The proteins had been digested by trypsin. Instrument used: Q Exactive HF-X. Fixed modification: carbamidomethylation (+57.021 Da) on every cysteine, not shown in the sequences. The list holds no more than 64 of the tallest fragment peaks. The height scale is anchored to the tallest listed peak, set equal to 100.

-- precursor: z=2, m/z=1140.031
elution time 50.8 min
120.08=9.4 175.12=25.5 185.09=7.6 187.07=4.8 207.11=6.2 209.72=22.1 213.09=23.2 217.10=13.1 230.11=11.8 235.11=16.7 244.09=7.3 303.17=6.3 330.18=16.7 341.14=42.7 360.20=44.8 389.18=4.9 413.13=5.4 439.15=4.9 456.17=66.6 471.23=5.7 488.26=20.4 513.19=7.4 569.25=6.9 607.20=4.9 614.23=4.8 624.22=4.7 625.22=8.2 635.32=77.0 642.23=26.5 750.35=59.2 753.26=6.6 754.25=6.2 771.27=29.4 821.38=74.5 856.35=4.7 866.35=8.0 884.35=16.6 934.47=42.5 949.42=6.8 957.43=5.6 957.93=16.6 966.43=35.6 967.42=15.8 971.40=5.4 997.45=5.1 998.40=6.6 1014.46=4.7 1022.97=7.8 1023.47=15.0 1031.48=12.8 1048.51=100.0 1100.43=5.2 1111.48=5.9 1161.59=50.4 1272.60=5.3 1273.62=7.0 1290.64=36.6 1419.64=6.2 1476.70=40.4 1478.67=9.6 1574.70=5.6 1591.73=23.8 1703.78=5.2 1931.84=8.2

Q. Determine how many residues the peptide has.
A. The peptide is 20 residues long.

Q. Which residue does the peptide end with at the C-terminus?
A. R = arginine.

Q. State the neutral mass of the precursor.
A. Neutral mass: 2278.047 Da; formula: (m/z − 1.00728) × 2.

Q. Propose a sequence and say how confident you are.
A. FSLPDQDGEEINLADFQGQR
Estimated confidence: 99%
Lower-ranked matches: -

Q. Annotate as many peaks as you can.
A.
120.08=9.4 [F immonium] 175.12=25.5 [y1] 185.09=7.6 [internal-PD-CO] 187.07=4.8 [internal-GE] 207.11=6.2 [a2] 209.72=22.1 [unknown] 213.09=23.2 [internal-PD] 217.10=13.1 [b2-H2O] 230.11=11.8 [unknown] 235.11=16.7 [b2] 244.09=7.3 [internal-DQ] 303.17=6.3 [y2] 330.18=16.7 [b3-H2O] 341.14=42.7 [internal-PDQ] 360.20=44.8 [y3] 389.18=4.9 [unknown] 413.13=5.4 [unknown] 439.15=4.9 [unknown] 456.17=66.6 [internal-PDQD] 471.23=5.7 [y4-NH3] 488.26=20.4 [y4] 513.19=7.4 [internal-PDQDG] 569.25=6.9 [unknown] 607.20=4.9 [unknown] 614.23=4.8 [unknown] 624.22=4.7 [unknown] 625.22=8.2 [unknown] 635.32=77.0 [y5] 642.23=26.5 [internal-PDQDGE] 750.35=59.2 [y6] 753.26=6.6 [unknown] 754.25=6.2 [unknown] 771.27=29.4 [unknown] 821.38=74.5 [y7] 856.35=4.7 [unknown] 866.35=8.0 [unknown] 884.35=16.6 [unknown] 934.47=42.5 [y8] 949.42=6.8 [unknown] 957.43=5.6 [y17-H2O++] 957.93=16.6 [y17-NH3++] 966.43=35.6 [y17++] 967.42=15.8 [unknown] 971.40=5.4 [b9-H2O] 997.45=5.1 [unknown] 998.40=6.6 [unknown] 1014.46=4.7 [y18-NH3++] 1022.97=7.8 [y18++] 1023.47=15.0 [y18++ isotope] 1031.48=12.8 [y9-NH3] 1048.51=100.0 [y9] 1100.43=5.2 [b10-H2O] 1111.48=5.9 [unknown] 1161.59=50.4 [y10] 1272.60=5.3 [unknown] 1273.62=7.0 [y11-NH3] 1290.64=36.6 [y11] 1419.64=6.2 [unknown] 1476.70=40.4 [y13] 1478.67=9.6 [unknown] 1574.70=5.6 [y14-NH3] 1591.73=23.8 [y14] 1703.78=5.2 [unknown] 1931.84=8.2 [y17]

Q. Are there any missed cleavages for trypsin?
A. Missed cleavages: none.

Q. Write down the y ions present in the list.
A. y1, y2, y3, y4, y5, y6, y7, y8, y9, y10, y11, y13, y14, y17 and y18.

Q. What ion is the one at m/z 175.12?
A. At m/z 175.12 the ion is y1, which denotes the last residue (R), charge 1+.

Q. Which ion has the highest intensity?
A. The signal at m/z 1048.51 is annotated y9: the last 9 residues (NLADFQGQR), charge 1+.